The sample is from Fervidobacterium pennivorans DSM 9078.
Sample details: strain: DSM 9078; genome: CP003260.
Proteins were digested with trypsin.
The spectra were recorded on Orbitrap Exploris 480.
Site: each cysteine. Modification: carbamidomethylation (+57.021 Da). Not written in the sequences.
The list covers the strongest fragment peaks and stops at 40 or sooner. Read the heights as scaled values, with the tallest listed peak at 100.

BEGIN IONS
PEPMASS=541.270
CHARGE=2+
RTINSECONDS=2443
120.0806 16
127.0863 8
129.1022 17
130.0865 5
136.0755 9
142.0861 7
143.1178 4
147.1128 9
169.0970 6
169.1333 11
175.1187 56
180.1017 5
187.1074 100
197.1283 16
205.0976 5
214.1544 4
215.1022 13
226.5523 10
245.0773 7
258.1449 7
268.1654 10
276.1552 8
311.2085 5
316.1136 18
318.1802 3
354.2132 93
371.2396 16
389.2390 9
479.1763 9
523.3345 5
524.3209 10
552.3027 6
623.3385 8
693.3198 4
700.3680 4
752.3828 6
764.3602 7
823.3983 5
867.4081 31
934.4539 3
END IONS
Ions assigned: y1 = 147.1128 | y6 = 693.3198 | y9 = 934.4539 | b2 = 205.0976 | b3 = 318.1802 | b7 = 764.3602 | y1-H2O = 129.1022 | y1-NH3 = 130.0865 | b7-CH4SO = 700.3680 | immonium F = 120.0806
Assignment: FGIAVM(ox)EGNK
Match confidence: highly likely, 90%
Modifications: oxidation on M6; Share of listed intensity explained: 13%; Protein match: Glucose-1-phosphate thymidylylransferase, long form (Ferpe_1869, H9UEH5); Species: Fervidobacterium pennivorans; Stretches of unproven order: V5-E7, G8-N9
Probable co-eluting peptide: DVDEAYLEK, 2+, precursor 541.26. Ions: b2 = 215.1022 | y2 = 276.1552 | y3 = 389.2390 | y4 = 552.3027 | y5 = 623.3385 | y6 = 752.3828 | y7 = 867.4081